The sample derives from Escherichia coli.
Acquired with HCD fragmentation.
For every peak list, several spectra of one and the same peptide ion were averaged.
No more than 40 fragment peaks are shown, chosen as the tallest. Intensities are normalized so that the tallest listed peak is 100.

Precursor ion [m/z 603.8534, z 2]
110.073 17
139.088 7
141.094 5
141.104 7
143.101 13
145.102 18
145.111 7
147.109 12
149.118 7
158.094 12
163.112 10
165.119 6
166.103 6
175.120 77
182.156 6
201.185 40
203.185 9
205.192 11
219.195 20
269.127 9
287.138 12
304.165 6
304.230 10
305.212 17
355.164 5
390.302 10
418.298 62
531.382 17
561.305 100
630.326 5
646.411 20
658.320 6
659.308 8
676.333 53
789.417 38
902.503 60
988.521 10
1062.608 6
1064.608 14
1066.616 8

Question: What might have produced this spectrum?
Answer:
* [+304.2054]-LIN[+0.9840]GSIER (confidence 0.99)

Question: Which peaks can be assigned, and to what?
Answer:
y1	175.120
y2	304.165
y5	561.305
y6	676.333
y7	789.417
b1	418.298
b2	531.382
b3	646.411
y1-NH3	158.094
y2-NH3	287.138
y6-H2O	658.320
y6-NH3	659.308
a1	390.302
tag ion	305.212

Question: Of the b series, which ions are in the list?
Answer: b1, b2 and b3.

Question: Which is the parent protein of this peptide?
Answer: Inducible lysine decarboxylase (cadA, P0A9H3), residues 424 to 431.